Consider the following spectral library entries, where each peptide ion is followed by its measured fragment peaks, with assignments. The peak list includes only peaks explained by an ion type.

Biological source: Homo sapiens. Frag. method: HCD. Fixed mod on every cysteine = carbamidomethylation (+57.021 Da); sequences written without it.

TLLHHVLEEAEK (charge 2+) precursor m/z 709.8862
102.056[1510] imm E
110.072[9999] imm H
129.103[3200] y1-H2O
130.087[1971] y1-NH3
147.113[4428] y1
187.144[3917] a2
197.129[1910] b2-H2O
215.139[4987] b2
223.155[734] internal LH-CO
225.123[769] internal LE-H2O
237.135[738] internal HV
243.133[1375] internal LE
251.150[1569] internal LH
258.145[2124] y2-H2O
275.125[976] internal HH
276.156[1924] y2
310.212[3765] b3-H2O
328.223[563] b3
330.165[638] y3-NH3
347.193[2359] y3
437.288[1726] a4
465.284[2580] b4
472.274[870] b8^2+
476.236[1320] y4
477.747[1495] y8^2+
479.264[622] internal HVLE
487.278[477] internal LHHV
536.794[1668] b9^2+
546.278[7030] y9^2+
572.313[1144] b10^2+
574.348[1595] a5
602.342[1927] b5
602.820[2634] y10^2+
605.278[1240] y5
659.361[635] y11^2+
700.881[1037] parent-H2O^2+
701.409[2660] b6
718.361[2769] y6
814.496[1005] b7
817.429[3896] y7
936.483[488] y8-H2O
943.539[1605] b8
954.490[7606] y8
1072.579[1772] b9
1091.550[2763] y9
1204.638[1077] y10
1272.658[1497] b11
Confidence: confident, 99%

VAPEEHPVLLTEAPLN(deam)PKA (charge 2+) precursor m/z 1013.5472
110.071[3708] imm H
143.118[515] a2
183.149[1347] internal PL-CO
201.123[1122] y2-NH3
211.143[545] internal PL
227.102[2732] internal PE
235.118[1165] internal HP
239.113[501] internal EH-CO
249.098[591] internal EH-H2O
267.109[2562] internal EH
298.174[2906] y3-NH3
310.212[1201] internal PVL
341.181[459] internal N(deam)PK
356.145[5188] internal PEE
413.201[1279] y4-NH3
423.293[486] internal PVLL
430.229[4265] y4
493.204[5616] internal PEEH
526.249[1344] b5
623.339[1374] y6-NH3
635.310[6167] a6
640.365[9999] y6
645.299[1074] b6-H2O
653.386[563] internal PVLLTE
663.307[9735] b6
689.321[1140] internal PEEHPV
711.401[3764] y7
741.916[1494] y14-H2O^2+
742.419[2034] y14-NH3^2+
750.922[1450] y14^2+
760.358[1193] b7
840.440[569] y8
859.435[1678] b8
928.491[5976] y17^2+
941.489[2804] y9
964.002[459] y18^2+
972.510[3039] b9
1054.580[2119] y10
1085.585[1777] b10
1167.651[2145] y11
1266.721[572] y12
1297.664[476] b12-H2O
1315.672[1442] b12
1363.780[6758] y13
1386.719[2968] b13
1711.893[2331] b16
Confidence: confident, 99%

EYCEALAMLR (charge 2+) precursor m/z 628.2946
102.055[1535] a1
133.043[7890] imm C(cam)
136.076[2863] imm Y
157.134[235] internal AL-CO
158.093[318] y1-NH3
175.119[2959] y1
185.128[287] internal AL
203.085[182] internal AM
256.166[203] internal ALA
262.085[1106] internal CE-CO
265.118[7738] a2
271.175[698] y2-NH3
272.070[320] internal CE-H2O
275.102[1797] b2-H2O
288.203[1610] y2
290.080[3718] internal CE
293.112[1103] b2
314.171[212] internal EAL
324.101[513] internal YC
343.108[175] internal CEA-H2O
361.118[2656] internal CEA
385.208[221] internal EALA
402.217[416] y3-NH3
419.243[3005] y3
435.133[4331] b3-H2O
453.144[884] b3
473.240[895] y8-H2O^2+
482.241[676] y8^2+
490.281[8310] y4
524.183[209] internal YCEA
564.176[1787] b4-H2O
603.364[7148] y5
635.214[1230] b5-H2O
657.379[190] y6-NH3
674.401[9999] y6
748.295[187] b6-H2O
785.433[1005] y7-H2O
803.444[7885] y7
946.454[304] y8-NH3
963.475[7201] y8
Confidence: confident, 99%

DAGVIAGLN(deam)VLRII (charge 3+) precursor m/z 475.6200
159.076[2593] a2
187.071[2228] b2
244.092[3669] b3
343.161[851] b4
421.271[167] y7^2+
449.782[2167] y8^2+
485.301[5131] y9^2+
533.331[271] y10-NH3^2+
541.843[9999] y10^2+
591.377[969] y11^2+
619.887[5234] y12^2+
711.427[646] y6-NH3
728.452[194] y6
881.534[684] y8-NH3
898.555[264] y8
952.569[519] y9-NH3
969.589[198] y9
Confidence: confident, 99%

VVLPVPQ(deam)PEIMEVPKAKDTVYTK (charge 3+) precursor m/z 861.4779
183.150[276] internal LP-CO
197.129[1619] internal PV
199.108[756] internal PQ(deam)-CO
199.144[6201] b2
211.144[1141] internal LP
227.103[1795] internal PQ(deam)
248.161[378] y2
310.213[784] internal VLP
312.228[1083] b3
340.187[498] internal PEI
381.288[107] a4
409.282[477] b4
411.224[642] y3
423.224[403] internal PVPQ(deam)
453.198[338] internal PQ(deam)PE
471.227[112] internal PEIM
480.356[128] a5
508.353[201] b5
566.283[483] internal PQ(deam)PEI
575.828[280] y10^2+
600.270[347] internal PEIME
611.340[579] y5
625.363[204] y11^2+
697.324[300] internal PQ(deam)PEIM
699.338[576] internal PEIMEV
726.375[332] y6
755.405[196] y13^2+
757.739[121] y20^3+
795.435[709] y21^3+
811.945[262] y14^2+
854.465[171] y7
876.469[104] y15^2+
915.988[275] y16-H2O^2+
924.993[5125] y16^2+
980.509[142] y17-H2O^2+
989.514[358] y17^2+
1029.036[520] y18-H2O^2+
1038.044[9999] y18^2+
1053.589[101] y9
1087.577[797] y19^2+
1127.100[142] y20-H2O^2+
1132.643[118] y10-H2O
1136.104[2892] y20^2+
1150.649[2498] y10
1192.649[515] y21^2+
1249.714[503] y11
1378.761[451] y12
1509.806[683] y13
1622.893[193] y14
1848.984[705] y16
2075.078[174] y18
Confidence: confident, 99%